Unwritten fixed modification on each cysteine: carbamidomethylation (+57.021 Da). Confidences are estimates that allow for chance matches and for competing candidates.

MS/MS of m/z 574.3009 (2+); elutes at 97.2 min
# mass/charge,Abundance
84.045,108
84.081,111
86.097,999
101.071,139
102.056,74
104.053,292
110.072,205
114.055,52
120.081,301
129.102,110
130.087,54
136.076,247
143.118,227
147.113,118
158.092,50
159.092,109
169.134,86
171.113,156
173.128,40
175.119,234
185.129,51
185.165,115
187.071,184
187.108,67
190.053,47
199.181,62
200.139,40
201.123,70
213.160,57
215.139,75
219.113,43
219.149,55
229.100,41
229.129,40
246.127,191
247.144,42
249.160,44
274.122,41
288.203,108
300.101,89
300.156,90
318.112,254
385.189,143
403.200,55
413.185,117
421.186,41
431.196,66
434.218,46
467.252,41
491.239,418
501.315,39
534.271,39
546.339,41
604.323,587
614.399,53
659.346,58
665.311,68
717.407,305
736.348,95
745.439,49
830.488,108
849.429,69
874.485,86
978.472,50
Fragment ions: 175.12 [y1]; 434.22 [y4]; 491.24 [y5]; 604.32 [y6]; 717.41 [y7]; 830.49 [y8]; 187.07 [b2]; 318.11 [b3]; 431.20 [b4]; 158.09 [y1-NH3]; 229.13 [y2-NH3]; 300.10 [b3-H2O]; 413.19 [b4-H2O]; 102.06 [a1]; 403.20 [a4]; 143.12 [internal LG-CO]; 171.11 [internal LG]; 84.05 [imm E-H2O]; 86.10 [imm L/I]; 104.05 [imm M]
Putative peptide: EGMLILGGMAR [0.99]
Theoretical neutral mass: 1146.5889 Da
Mass error: -1.5 ppm
Residues the ladder does not order: E1-G2, G8-A10

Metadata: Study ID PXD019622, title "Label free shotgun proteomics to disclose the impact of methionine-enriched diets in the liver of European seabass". The specimen is from Dicentrarchus labrax. Conditions of this sample: material: liver; time: 85 days of feeding. For digestion, trypsin was used. Tandem mass spectra were obtained on Q Exactive.